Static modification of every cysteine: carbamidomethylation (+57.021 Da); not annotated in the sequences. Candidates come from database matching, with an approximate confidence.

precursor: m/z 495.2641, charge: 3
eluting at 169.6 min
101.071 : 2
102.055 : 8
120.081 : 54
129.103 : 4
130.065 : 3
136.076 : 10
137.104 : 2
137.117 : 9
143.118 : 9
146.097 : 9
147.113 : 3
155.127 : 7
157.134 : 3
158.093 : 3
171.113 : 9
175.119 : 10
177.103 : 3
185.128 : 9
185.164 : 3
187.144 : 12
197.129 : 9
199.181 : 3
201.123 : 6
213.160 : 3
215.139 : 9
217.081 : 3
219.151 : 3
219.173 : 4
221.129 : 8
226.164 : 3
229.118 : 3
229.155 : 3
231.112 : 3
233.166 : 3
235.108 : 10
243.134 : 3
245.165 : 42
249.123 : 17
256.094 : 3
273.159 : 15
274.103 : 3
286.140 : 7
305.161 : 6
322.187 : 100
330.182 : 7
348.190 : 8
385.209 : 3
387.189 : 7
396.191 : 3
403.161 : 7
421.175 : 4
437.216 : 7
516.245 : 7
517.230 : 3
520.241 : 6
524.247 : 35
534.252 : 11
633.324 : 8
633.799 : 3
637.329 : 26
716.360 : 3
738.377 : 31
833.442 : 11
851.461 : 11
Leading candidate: LGDTFVLTLSDFR, high, 99%
Monoisotopic mass: 1482.7718 Da; Error: -0.9 ppm; Intensity explained: 70%; Source protein: T-cell surface glycoprotein CD8 alpha chain (CD8A, P01732); Protein positions: 94-106; Protein's organism: Homo sapiens; Neutral mass: 1482.770 Da
Interpreted peaks:
  175.119 y1
  322.187 y2
  437.216 y3
  524.247 y4
  637.329 y5
  738.377 y6
  851.461 y7
  171.113 b2
  286.140 b3
  387.189 b4
  534.252 b5
  633.324 b6
  158.093 y1-NH3
  305.161 y2-NH3
  833.442 y7-H2O
  516.245 b5-H2O
  143.118 a2
  185.164 internal VL-CO
  187.144 internal LT-CO
  197.129 internal LT-H2O
  201.123 internal LS
  213.160 internal VL
  215.139 internal LT
  217.081 internal DT
  221.129 internal TF-CO
  231.112 internal TF-H2O
  249.123 internal TF
  256.094 internal GDT-H2O
  274.103 internal GDT
  330.182 internal TFV-H2O
  348.190 internal TFV
  421.175 internal GDTF
  120.081 F immonium

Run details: The sample comes from Homo sapiens. Experimental condition: material: formalin-fixed paraffin-embedded tumor tissue; clinical group: diffuse large B-cell lymphoma; mixed: patient tumor and super-SILAC cell line standard; extract: tryptic peptides, strong anion exchange fractionation. Digestion: trypsin. Spectra were acquired by HCD fragmentation.